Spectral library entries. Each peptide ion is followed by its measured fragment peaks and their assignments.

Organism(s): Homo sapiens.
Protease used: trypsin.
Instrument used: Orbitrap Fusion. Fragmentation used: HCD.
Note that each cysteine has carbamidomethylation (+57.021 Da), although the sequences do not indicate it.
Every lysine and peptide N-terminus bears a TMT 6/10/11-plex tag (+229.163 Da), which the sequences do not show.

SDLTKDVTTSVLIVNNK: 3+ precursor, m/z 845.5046
mz 136.076 intens 0.13
mz 173.460 intens 0.61
mz 175.118 intens 0.07
mz 230.170 intens 0.60 "cleaved tag"
mz 248.180 intens 0.15
mz 280.648 intens 0.19
mz 338.162 intens 0.08
mz 376.275 intens 0.32 "y1"
mz 432.229 intens 0.16 "b2"
mz 433.298 intens 0.09
mz 472.342 intens 0.14
mz 473.328 intens 0.21
mz 490.319 intens 0.12 "y2"
mz 515.751 intens 0.08
mz 529.852 intens 0.07
mz 545.339 intens 0.17
mz 559.825 intens 0.32 "b6(2+)"
mz 572.325 intens 0.08
mz 580.365 intens 0.23
mz 601.880 intens 0.14
mz 604.362 intens 0.32 "y3"
mz 609.362 intens 0.15 "b7(2+)"
mz 635.892 intens 0.14
mz 643.363 intens 0.16
mz 659.886 intens 0.14 "b8(2+)"
mz 701.404 intens 0.08 "b9-18(2+)"
mz 703.432 intens 0.47 "y4"
mz 710.410 intens 0.08 "b9(2+)"
mz 720.430 intens 0.08
mz 721.380 intens 0.11
mz 721.717 intens 0.16
mz 744.921 intens 0.14 "b10-18(2+)"
mz 753.925 intens 0.34 "b10(2+)"
mz 781.952 intens 0.08
mz 786.977 intens 0.07
mz 789.462 intens 0.12
mz 794.452 intens 0.22 "b11-18(2+)"
mz 803.461 intens 0.31 "b11(2+)"
mz 806.425 intens 0.15
mz 812.966 intens 0.10
mz 813.470 intens 0.87
mz 813.970 intens 1.00
mz 816.516 intens 0.31 "y5"
mz 824.473 intens 0.15
mz 831.481 intens 0.08
mz 836.970 intens 0.28
mz 837.471 intens 0.35
mz 839.831 intens 0.32 "prec-17(3+)"
mz 841.691 intens 0.17
mz 860.001 intens 0.64 "b12(2+)"
mz 881.532 intens 0.08
mz 916.545 intens 0.26 "b13(2+)"
mz 919.456 intens 0.18
mz 929.600 intens 0.25 "y6"
mz 966.077 intens 0.08 "b14(2+)"
mz 1021.070 intens 0.08
mz 1028.661 intens 0.10 "y7"
mz 1031.606 intens 0.08
mz 1032.544 intens 0.09
mz 1052.143 intens 0.09 "y15(2+)"
mz 1115.696 intens 0.08 "y8"
mz 1189.202 intens 0.20
mz 1202.751 intens 0.11
mz 1270.773 intens 0.10
Match confidence: 0.99

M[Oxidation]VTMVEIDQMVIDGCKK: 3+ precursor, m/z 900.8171
mz 120.081 intens 0.02
mz 173.454 intens 0.07
mz 173.463 intens 0.05
mz 229.118 intens 0.02
mz 230.170 intens 0.13 "cleaved tag"
mz 248.180 intens 0.04
mz 313.207 intens 0.02
mz 358.265 intens 0.05 "y1-18"
mz 376.276 intens 0.06 "y1"
mz 377.205 intens 0.03 "b1"
mz 412.276 intens 0.02 "b2-64"
mz 475.796 intens 0.29 "y4(2+)"
mz 489.359 intens 0.03
mz 513.324 intens 0.03 "b3-64"
mz 533.310 intens 0.02 "y5(2+)"
mz 533.812 intens 0.02 "y5(2+) 13C"
mz 577.323 intens 0.02 "b3"
mz 584.315 intens 0.03
mz 590.355 intens 0.02
mz 639.387 intens 0.03 "y7(2+)"
mz 644.365 intens 0.03 "b4-64"
mz 705.408 intens 0.02
mz 708.361 intens 0.04 "b4"
mz 743.432 intens 0.05 "b5-64"
mz 760.426 intens 0.02 "y9-17(2+)"
mz 760.925 intens 0.03 "y9-17(2+) 13C"
mz 768.936 intens 0.05 "y9(2+)"
mz 769.438 intens 0.06 "y9(2+) 13C"
mz 792.461 intens 0.02
mz 793.462 intens 0.03
mz 807.435 intens 0.05 "b5"
mz 865.810 intens 0.03
mz 872.476 intens 0.07 "b6-64"
mz 879.487 intens 0.30 "prec-64(3+)"
mz 879.821 intens 1.00
mz 882.494 intens 0.02
mz 883.495 intens 0.03
mz 895.482 intens 0.02
mz 896.141 intens 0.04
mz 936.475 intens 0.08 "b6"
mz 948.014 intens 0.02
mz 950.588 intens 0.11 "y4"
mz 985.561 intens 0.03 "b7-64"
mz 997.548 intens 0.02
mz 1049.564 intens 0.02 "b7"
mz 1063.072 intens 0.03
mz 1065.613 intens 0.11 "y5"
mz 1090.569 intens 0.03
mz 1100.586 intens 0.06 "b8-64"
mz 1113.091 intens 0.02 "y15(2+)"
mz 1113.593 intens 0.04 "y15(2+) 13C"
mz 1163.625 intens 0.04
mz 1164.591 intens 0.04 "b8"
mz 1178.696 intens 0.09 "y6"
mz 1229.654 intens 0.02
mz 1231.149 intens 0.02
mz 1240.167 intens 0.11
mz 1272.666 intens 0.05
mz 1277.767 intens 0.05 "y7"
mz 1360.686 intens 0.02
mz 1409.811 intens 0.02
mz 1652.897 intens 0.02
mz 1686.874 intens 0.04 "b13-64"
mz 1687.869 intens 0.04 "b13-64 13C"
Match confidence: 0.99

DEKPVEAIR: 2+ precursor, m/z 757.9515
mz 110.071 intens 0.07
mz 156.123 intens 0.06
mz 158.092 intens 0.05 "y1-17"
mz 158.136 intens 0.05
mz 159.133 intens 0.05
mz 173.459 intens 0.64
mz 175.119 intens 0.50 "y1"
mz 176.160 intens 0.05
mz 188.160 intens 0.04
mz 229.166 intens 0.04
mz 230.170 intens 0.40 "cleaved tag"
mz 248.181 intens 0.16
mz 299.061 intens 0.07
mz 345.197 intens 0.17 "b1"
mz 359.029 intens 0.05
mz 359.213 intens 0.04
mz 359.240 intens 0.26 "y3"
mz 376.276 intens 0.06
mz 474.240 intens 0.11 "b2"
mz 489.253 intens 0.04
mz 521.335 intens 0.21 "y7(2+)"
mz 578.833 intens 0.16 "b6(2+)"
mz 585.856 intens 0.87 "y8(2+)"
mz 611.166 intens 0.04
mz 613.866 intens 0.04
mz 614.353 intens 0.21 "b7(2+)"
mz 648.887 intens 0.05
mz 670.894 intens 0.14 "b8(2+)"
mz 678.888 intens 0.08
mz 679.394 intens 0.12
mz 679.896 intens 0.13
mz 684.403 intens 0.25 "y6"
mz 705.385 intens 0.07
mz 724.384 intens 0.07
mz 724.888 intens 0.09
mz 725.388 intens 0.60
mz 727.938 intens 0.27
mz 736.946 intens 0.07
mz 748.944 intens 0.23 "prec-18(2+)"
mz 749.441 intens 0.80 "prec-17(2+)"
mz 831.499 intens 0.16 "b3"
mz 832.491 intens 0.04
mz 920.434 intens 0.04
mz 991.471 intens 0.06
mz 1015.590 intens 0.05
mz 1027.616 intens 0.05 "b5"
mz 1041.659 intens 0.10 "y7"
mz 1129.670 intens 0.04
mz 1152.683 intens 0.04 "y8-18"
mz 1156.659 intens 0.25 "b6"
mz 1170.711 intens 0.16 "y8"
mz 1227.698 intens 0.16 "b7"
mz 1285.733 intens 0.16
mz 1291.644 intens 0.09
mz 1293.639 intens 0.05
mz 1295.640 intens 0.07
mz 1312.802 intens 0.04
mz 1339.747 intens 0.11
mz 1340.757 intens 0.31
mz 1342.756 intens 0.10
mz 1356.770 intens 0.40
mz 1357.770 intens 1.00
mz 1358.599 intens 0.04
mz 1360.778 intens 0.69
Match confidence: 0.99

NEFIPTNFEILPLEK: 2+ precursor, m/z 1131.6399
mz 138.054 intens 0.05
mz 149.530 intens 0.09
mz 149.537 intens 0.14
mz 149.543 intens 0.14
mz 149.550 intens 0.35
mz 149.557 intens 0.13
mz 149.563 intens 0.10
mz 149.570 intens 0.07
mz 173.453 intens 0.07
mz 173.462 intens 0.15
mz 175.118 intens 0.08
mz 230.170 intens 0.34 "cleaved tag"
mz 344.212 intens 0.08 "b1"
mz 376.275 intens 0.30 "y1"
mz 393.233 intens 0.08
mz 445.261 intens 0.07 "a2"
mz 447.312 intens 0.06
mz 473.255 intens 0.31 "b2"
mz 505.318 intens 0.10 "y2"
mz 506.318 intens 0.10
mz 589.260 intens 0.11 "internal-PTNFE"
mz 592.329 intens 0.10 "a3"
mz 619.403 intens 0.05
mz 620.324 intens 0.83 "b3"
mz 674.438 intens 0.05
mz 702.346 intens 0.10 "internal-PTNFEI"
mz 705.412 intens 0.23 "a4"
mz 714.450 intens 0.07
mz 715.455 intens 1.00 "y4"
mz 732.405 intens 0.06
mz 733.409 intens 0.93 "b4"
mz 735.360 intens 0.06
mz 806.393 intens 0.05
mz 815.451 intens 0.05
mz 821.462 intens 0.09
mz 828.541 intens 0.30 "y5"
mz 893.430 intens 0.10
mz 913.428 intens 0.05
mz 913.928 intens 0.06
mz 928.547 intens 0.05
mz 941.622 intens 0.08 "y6"
mz 984.619 intens 0.05
mz 995.523 intens 0.07
mz 1008.093 intens 0.05
mz 1015.593 intens 0.07
mz 1045.549 intens 0.08 "b7"
mz 1063.533 intens 0.11
mz 1070.664 intens 0.07 "y7"
mz 1122.652 intens 0.05
mz 1123.132 intens 0.13 "prec-17(2+)"
mz 1163.618 intens 0.10
mz 1178.562 intens 0.10
mz 1192.623 intens 0.06 "b8"
mz 1321.659 intens 0.15 "b9"
mz 1350.192 intens 0.12
mz 1350.690 intens 0.33
mz 1434.739 intens 0.10 "b10"
mz 1529.877 intens 0.56 "y11"
mz 1536.768 intens 0.09
mz 1547.830 intens 0.14 "b11"
mz 1642.963 intens 0.06 "y12"
mz 1704.867 intens 0.05
mz 1705.859 intens 0.06
mz 1929.782 intens 0.06
Match confidence: 0.99

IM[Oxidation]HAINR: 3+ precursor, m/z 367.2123
mz 110.071 intens 1.00 "imm H"
mz 112.087 intens 0.04 "imm R-17"
mz 133.043 intens 0.13
mz 157.072 intens 0.04
mz 157.133 intens 0.09 "internal-AI-28"
mz 158.092 intens 0.04 "y1-17"
mz 170.121 intens 0.06
mz 173.461 intens 0.07
mz 175.119 intens 0.26 "y1"
mz 176.159 intens 0.04
mz 184.118 intens 0.04
mz 185.129 intens 0.04 "internal-AI"
mz 192.632 intens 0.05
mz 193.108 intens 0.04
mz 209.104 intens 0.04 "internal-HA"
mz 213.637 intens 0.15
mz 218.629 intens 0.04
mz 227.634 intens 0.08
mz 230.170 intens 0.39 "cleaved tag"
mz 232.111 intens 0.04
mz 238.083 intens 0.03
mz 247.197 intens 0.03
mz 250.136 intens 0.11
mz 255.109 intens 0.07
mz 262.145 intens 0.04
mz 264.134 intens 0.06
mz 268.181 intens 0.42
mz 271.150 intens 0.05 "y2-18"
mz 272.135 intens 0.24 "y2-17"
mz 282.179 intens 0.14
mz 289.162 intens 0.17 "y2"
mz 299.670 intens 0.06
mz 300.181 intens 0.21
mz 304.690 intens 0.06
mz 305.674 intens 0.05 "y5(2+)"
mz 314.178 intens 0.08 "b3(2+)"
mz 315.259 intens 0.30 "a1"
mz 317.202 intens 0.04
mz 317.696 intens 0.03
mz 339.234 intens 0.05
mz 342.270 intens 0.05
mz 343.254 intens 0.48 "b1"
mz 345.880 intens 0.09 "prec-64(3+)"
mz 376.276 intens 0.29
mz 382.302 intens 0.05
mz 385.219 intens 0.06 "y3-17"
mz 398.296 intens 0.06
mz 402.246 intens 0.47 "y3"
mz 426.292 intens 0.68 "b2-64"
mz 436.252 intens 0.05
mz 447.313 intens 0.17
mz 454.262 intens 0.07
mz 456.257 intens 0.05 "y4-17"
mz 473.283 intens 0.75 "y4"
mz 475.344 intens 0.23
mz 490.290 intens 0.19 "b2"
mz 499.266 intens 0.04
mz 527.259 intens 0.11
mz 541.294 intens 0.04
mz 560.396 intens 0.03
mz 563.351 intens 0.06 "b3-64"
mz 574.411 intens 0.04
mz 610.343 intens 0.08 "y5"
mz 693.382 intens 0.04 "y6-64"
Match confidence: 0.99